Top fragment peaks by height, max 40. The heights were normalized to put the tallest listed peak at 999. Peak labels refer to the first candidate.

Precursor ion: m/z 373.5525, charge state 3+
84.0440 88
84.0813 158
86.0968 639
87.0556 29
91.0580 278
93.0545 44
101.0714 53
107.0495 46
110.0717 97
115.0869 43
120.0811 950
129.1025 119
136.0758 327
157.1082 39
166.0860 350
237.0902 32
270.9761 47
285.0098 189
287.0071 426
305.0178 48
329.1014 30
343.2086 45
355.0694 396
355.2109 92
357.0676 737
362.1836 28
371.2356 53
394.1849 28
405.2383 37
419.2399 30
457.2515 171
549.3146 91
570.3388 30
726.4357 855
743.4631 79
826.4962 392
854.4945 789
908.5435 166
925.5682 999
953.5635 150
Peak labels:
m/z 84.0440: imm. Q-NH3
m/z 86.0968: imm. L/I
m/z 87.0556: imm. N
m/z 101.0714: imm. Q
m/z 120.0811: b2-NH3++
m/z 166.0860: y1+
m/z 343.2086: b3+
m/z 355.2109: b6-NH3++
m/z 419.2399: b7-NH3++
m/z 457.2515: b4+
m/z 549.3146: y4+
m/z 570.3388: b5+
m/z 726.4357: b6+
m/z 826.4962: a7+
m/z 854.4945: b7+
m/z 925.5682: a8+
m/z 953.5635: b8+
Proposed peptide: RVSNIRQVF (99%)
PTMs: none
Monoisotopic mass: 1117.6356 Da
Precursor mass error: +0.0 ppm
Share of listed intensity explained: 63%
Backbone bonds with an ion: 6 of 8
Protein: Protein Atg16l2 (ATG16L2, Q8NAA4)
Position in protein: 532-540
Organism: Homo sapiens
Stretches of unproven order: R1-S3

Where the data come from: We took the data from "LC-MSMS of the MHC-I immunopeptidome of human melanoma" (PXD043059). The material is from Homo sapiens. Sample details: extract: MHC class I immunoprecipitated peptides. These peptides were analyzed without prior protease digestion. Source instrument: orbitrap.